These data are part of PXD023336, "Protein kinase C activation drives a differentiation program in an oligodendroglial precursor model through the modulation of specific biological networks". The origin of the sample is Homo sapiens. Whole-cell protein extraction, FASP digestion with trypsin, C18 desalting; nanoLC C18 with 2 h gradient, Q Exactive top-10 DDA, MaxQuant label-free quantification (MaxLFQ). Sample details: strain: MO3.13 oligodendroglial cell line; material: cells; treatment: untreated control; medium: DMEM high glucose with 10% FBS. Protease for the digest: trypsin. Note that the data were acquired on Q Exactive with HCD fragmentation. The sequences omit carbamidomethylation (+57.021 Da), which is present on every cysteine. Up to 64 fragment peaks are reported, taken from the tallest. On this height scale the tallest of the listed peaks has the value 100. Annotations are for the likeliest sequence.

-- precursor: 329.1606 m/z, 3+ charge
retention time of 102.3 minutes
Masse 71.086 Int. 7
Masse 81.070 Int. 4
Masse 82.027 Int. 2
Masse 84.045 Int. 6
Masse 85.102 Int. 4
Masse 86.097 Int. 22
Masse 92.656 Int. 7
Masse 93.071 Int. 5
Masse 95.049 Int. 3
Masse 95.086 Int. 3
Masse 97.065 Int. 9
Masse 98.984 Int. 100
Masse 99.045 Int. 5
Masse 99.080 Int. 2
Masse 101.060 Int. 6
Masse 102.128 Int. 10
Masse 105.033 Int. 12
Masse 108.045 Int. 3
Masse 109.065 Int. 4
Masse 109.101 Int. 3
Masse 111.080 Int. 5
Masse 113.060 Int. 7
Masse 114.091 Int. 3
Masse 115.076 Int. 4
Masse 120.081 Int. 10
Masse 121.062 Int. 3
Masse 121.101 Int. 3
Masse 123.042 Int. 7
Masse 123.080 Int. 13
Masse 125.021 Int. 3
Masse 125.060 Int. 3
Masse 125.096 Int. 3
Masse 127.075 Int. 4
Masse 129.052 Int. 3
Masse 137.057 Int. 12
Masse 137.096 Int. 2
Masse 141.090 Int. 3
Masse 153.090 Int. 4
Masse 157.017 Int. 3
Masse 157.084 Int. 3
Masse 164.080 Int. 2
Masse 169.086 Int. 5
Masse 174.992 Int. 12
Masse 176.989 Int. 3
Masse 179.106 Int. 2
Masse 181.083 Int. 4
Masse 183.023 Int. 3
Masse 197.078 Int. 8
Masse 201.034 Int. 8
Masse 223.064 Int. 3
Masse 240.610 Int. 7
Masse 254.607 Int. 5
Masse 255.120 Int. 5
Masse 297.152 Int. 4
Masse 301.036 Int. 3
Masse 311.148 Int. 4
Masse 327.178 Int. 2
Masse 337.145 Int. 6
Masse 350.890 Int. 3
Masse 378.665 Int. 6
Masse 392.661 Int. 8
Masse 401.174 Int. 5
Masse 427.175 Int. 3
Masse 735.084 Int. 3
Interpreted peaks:
y5²⁺	337.145
y6²⁺ +Q	401.174
y6-NH3²⁺	392.661
imm. Q-NH3	84.045
imm. L/I	86.097
First choice: LAQTYM[Oxidation]DK
Estimated probability: 85%
Next best: none of these 15%
Mods: oxidation on M6 | Molecular formula: C42H68N10O15S | Calculated monoisotopic mass: 984.4586 Da | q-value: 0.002 | Protein match: Amyloid protein-binding protein 2 (APPBP2, Q92624) | Location: 188-195 | Taxon: Homo sapiens | Neutral mass: 984.460 Da | Stretches of unproven order: L1-A2, T4-K8